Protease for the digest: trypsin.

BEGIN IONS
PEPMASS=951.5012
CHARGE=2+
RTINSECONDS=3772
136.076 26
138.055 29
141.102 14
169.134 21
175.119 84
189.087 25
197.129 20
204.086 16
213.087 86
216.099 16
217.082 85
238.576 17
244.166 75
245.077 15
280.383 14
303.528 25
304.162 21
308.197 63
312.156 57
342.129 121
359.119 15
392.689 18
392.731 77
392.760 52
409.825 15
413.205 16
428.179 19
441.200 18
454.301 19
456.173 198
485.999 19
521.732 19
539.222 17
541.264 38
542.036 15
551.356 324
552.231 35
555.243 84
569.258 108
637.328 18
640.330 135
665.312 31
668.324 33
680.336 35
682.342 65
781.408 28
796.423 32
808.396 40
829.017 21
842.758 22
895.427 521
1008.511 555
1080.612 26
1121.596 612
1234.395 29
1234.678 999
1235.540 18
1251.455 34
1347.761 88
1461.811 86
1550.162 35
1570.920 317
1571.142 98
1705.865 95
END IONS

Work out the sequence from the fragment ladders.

The precursor ion (m/z 951.5012, charge 2+) has a neutral mass of 1900.988 Da.

Starting from water plus a proton (19.018), the y series reads from the C-terminus:
y1 175.119: +156.101 = R
y2 304.162: +129.043 = E
y? 680.336: +376.174 = a gap, not read here
y? 808.396: +128.060 = Q
y? 895.427: +87.031 = S
y? 1008.511: +113.084 = L/I
y? 1121.596: +113.085 = L/I
y? 1234.678: +113.082 = L/I
y? 1347.761: +113.083 = L/I
y? 1461.811: +114.050 = N
y? 1705.865: +244.054 = perhaps D + E (order unknown)
From the last y ion to the intact peptide (MH+): 196.13 = perhaps P + V (order unknown)

The b ions, taken from the N-terminus, build up from a proton (1.007):
b2 197.129: +196.122 = perhaps P + V (order unknown)
b3 312.156: +115.027 = D
b4 441.200: +129.044 = E
b5 555.243: +114.043 = N
b6 668.324: +113.081 = L/I
b7 781.408: +113.084 = L/I

From these steps alone: [196.122 Da]DENLLLLSQ[376.174 Da]ER. Each L may be isoleucine.

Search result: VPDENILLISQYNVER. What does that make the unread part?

VP accounts for the 196.122 gap (calc. 196.121).
YNV accounts for the 376.174 gap (calc. 376.175).
Whole peptide: calculated 1900.989 Da, measured 1900.988.

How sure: secure, 99%
Annotation:
* 136.08 = immonium Y
* 169.13 = a2
* 175.12 = y1
* 197.13 = b2
* 213.09 = int. PD
* 216.10 = int. SQ
* 217.08 = int. DE-CO
* 245.08 = int. DE
* 304.16 = y2
* 312.16 = b3
* 342.13 = int. PDE
* 359.12 = int. DEN
* 413.21 = a4
* 441.20 = b4
* 454.30 = int. NILL
* 456.17 = int. PDEN
* 555.24 = b5
* 569.26 = int. PDENI
* 640.33 = a6
* 668.32 = b6
* 680.34 = y5
* 682.34 = int. PDENIL
* 781.41 = b7
* 808.40 = y6
* 895.43 = y7
* 1008.51 = y8
* 1121.60 = y9
* 1234.68 = y10
* 1347.76 = y11
* 1461.81 = y12
* 1705.87 = y14